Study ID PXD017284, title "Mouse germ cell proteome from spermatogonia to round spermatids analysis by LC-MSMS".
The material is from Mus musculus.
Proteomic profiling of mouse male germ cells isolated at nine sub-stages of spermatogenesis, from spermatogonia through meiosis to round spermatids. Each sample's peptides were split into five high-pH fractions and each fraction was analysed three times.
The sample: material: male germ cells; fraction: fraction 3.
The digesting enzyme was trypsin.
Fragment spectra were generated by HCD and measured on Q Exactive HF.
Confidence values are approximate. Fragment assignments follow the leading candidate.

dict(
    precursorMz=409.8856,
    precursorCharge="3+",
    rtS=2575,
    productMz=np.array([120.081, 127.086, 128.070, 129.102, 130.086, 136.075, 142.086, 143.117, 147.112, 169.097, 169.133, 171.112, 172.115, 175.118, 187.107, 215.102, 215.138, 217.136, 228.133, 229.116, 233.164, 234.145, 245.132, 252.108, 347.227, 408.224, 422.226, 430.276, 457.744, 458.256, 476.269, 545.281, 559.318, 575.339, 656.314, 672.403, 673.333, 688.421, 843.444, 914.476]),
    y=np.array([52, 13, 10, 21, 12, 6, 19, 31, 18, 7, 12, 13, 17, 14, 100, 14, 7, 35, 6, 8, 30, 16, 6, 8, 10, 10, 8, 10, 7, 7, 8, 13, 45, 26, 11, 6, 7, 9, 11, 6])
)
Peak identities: Imm-F (120.08); y1-H2O (129.10); y1-NH3 (130.09); VA-CO internal (143.12); y1 (147.11); VA internal (171.11); a2 (187.11); b2 (215.10); VAG internal (228.13); HN internal (252.11); y3 (408.22); y7++ (422.23); y8++ (457.74); y4 (545.28); y5-NH3 (656.31); y5 (673.33); y7 (843.44); y8 (914.48)
Best candidate: DVVAGIQHNFK
ID confidence: 99%
Could also be: none close
Calculated monoisotopic mass: 1226.6408 Da
Precursor error: -4.7 ppm
Explained intensity: 52%
Bond coverage: 7 of 10
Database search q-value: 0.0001
Protein match: 5'-nucleotidase domain-containing protein 1 (Nt5dc1, Q8C5P5)
Taxon: Mus musculus
Measured neutral mass: 1226.635 Da